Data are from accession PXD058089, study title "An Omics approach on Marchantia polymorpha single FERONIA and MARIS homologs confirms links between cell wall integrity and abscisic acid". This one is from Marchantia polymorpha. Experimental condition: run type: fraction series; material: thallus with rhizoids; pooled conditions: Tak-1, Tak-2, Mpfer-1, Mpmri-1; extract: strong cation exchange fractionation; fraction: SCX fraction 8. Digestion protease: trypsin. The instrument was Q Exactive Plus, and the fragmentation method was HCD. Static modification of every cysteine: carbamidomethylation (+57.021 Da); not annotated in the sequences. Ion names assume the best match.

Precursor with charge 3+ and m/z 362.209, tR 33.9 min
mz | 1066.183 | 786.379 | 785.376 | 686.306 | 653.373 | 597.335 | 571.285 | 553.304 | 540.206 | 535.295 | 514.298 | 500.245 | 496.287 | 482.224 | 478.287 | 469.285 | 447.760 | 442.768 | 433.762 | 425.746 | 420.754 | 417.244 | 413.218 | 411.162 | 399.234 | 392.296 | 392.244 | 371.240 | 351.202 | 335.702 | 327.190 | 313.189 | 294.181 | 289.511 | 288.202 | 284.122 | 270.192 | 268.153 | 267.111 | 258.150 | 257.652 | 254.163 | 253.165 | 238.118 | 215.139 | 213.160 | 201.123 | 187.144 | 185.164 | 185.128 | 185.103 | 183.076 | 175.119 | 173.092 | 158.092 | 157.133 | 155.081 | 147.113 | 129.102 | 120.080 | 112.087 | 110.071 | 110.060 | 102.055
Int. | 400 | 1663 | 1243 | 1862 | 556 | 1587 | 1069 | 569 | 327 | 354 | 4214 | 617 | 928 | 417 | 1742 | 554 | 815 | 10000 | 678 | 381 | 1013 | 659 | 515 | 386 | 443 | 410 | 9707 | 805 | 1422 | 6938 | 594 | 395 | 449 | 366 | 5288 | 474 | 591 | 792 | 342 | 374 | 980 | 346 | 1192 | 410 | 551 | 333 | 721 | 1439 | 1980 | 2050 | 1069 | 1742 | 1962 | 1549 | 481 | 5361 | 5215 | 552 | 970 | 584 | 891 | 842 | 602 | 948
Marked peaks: 102.055: a1, 112.087: immonium R-NH3, 158.092: y1-NH3, 173.092: a2, 175.119: y1, 183.076: b2-H2O, 187.144: TL-CO internal, 215.139: TL internal, 254.163: RP internal, 257.652: y4^2, 270.192: y2-H2O, 284.122: b3-H2O, 288.202: y2, 327.190: y5-NH3^2, 335.702: y5^2, 371.240: TLR internal, 392.244: y6^2, 399.234: y3-H2O, 417.244: y3, 433.762: y7-H2O^2, 442.768: y7^2, 469.285: y8-H2O^2, 478.287: y8^2, 496.287: y4-H2O, 514.298: y4, 553.304: b5-H2O, 653.373: y5-NH3
Peptide call: EATLRPEIR (confidence 99%)
Mods: none
Theoretical neutral mass: 1083.6037 Da
Backbone bonds with an ion: 8 of 8
From protein: Uncharacterized protein (AXG93_1160s1010, A0A176VP44)
Order taken from the database: none
Probably co-isolated: LAIVDASHEK (3+, m/z 361.53): 147.113: y1, 185.128: b2, 500.245: y4, 571.285: y5, 686.306: y6, 785.376: y7